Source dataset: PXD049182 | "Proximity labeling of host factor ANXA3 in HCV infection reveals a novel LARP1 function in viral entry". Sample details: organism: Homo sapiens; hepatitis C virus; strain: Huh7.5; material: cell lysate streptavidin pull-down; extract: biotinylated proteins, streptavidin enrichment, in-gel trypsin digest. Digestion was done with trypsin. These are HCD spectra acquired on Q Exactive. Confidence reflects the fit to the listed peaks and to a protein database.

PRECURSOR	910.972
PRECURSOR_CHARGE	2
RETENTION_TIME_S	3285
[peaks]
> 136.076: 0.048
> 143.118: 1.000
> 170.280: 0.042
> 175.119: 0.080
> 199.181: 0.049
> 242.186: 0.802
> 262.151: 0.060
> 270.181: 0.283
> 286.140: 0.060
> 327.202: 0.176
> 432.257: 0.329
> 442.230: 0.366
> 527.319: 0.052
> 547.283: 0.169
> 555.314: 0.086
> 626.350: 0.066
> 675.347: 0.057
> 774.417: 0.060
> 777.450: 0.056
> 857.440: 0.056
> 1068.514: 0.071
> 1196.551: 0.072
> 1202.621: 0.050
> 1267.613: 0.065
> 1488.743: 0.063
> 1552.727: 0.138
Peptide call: [+57.0215]-IVGDLAQFM[+15.9949]VQNGLSR 0.75
Neutral mass: 1819.929 Da
Fragment assignments:
175.12 y1 +R
262.15 y2 +S
432.26 y4 +GL
270.18 b2 +[+57.0215]-IV
327.20 b3 +G
442.23 b4 +D
555.31 b5 +L
626.35 b6 +A
1202.62 y11-CH4SO
143.12 a1
242.19 a2
527.32 a5
286.14 int GDL